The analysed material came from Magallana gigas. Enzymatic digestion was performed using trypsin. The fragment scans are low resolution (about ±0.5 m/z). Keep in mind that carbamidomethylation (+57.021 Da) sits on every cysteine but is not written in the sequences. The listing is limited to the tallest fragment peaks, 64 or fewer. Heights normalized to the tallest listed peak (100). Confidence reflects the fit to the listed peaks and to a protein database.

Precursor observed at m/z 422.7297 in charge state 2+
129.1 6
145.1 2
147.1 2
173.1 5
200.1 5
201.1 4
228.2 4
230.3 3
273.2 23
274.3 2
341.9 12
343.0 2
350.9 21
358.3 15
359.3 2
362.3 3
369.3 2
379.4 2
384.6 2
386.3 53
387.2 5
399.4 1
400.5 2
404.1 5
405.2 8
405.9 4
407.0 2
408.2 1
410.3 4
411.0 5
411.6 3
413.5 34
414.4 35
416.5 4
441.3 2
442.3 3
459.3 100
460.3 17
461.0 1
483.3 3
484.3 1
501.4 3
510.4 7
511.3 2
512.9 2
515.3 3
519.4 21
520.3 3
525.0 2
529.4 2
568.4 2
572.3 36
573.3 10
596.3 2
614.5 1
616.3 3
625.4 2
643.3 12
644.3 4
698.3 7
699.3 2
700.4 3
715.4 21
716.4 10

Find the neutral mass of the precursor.
Mass (neutral) 843.445 Da, computed as (m/z − 1.00728) × 2.

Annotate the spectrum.
y1 +K = 147.1, y3 +SQ = 362.3, y4 +P = 459.3, y4²⁺ = 230.3, y5 +I = 572.3, y6 +Q = 700.4, y6²⁺ = 350.9, b2 +SG = 145.1, b3 +Q = 273.2, b4 +I = 386.3, b5 +P = 483.3, y1-H2O = 129.1, y4-H2O = 441.3, y4-NH3 = 442.3, y6-H2O²⁺ = 341.9, b4-NH3 = 369.3, a4 = 358.3, precursor-H2O²⁺ = 413.5, b4 13C = 387.2, y4 13C = 460.3, y5 13C = 573.3

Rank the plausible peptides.
SGQIPSQK, probability 99%

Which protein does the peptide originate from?
Protein lin-7 homolog (CGI_10020984, K1PTW4), residues 27 to 34.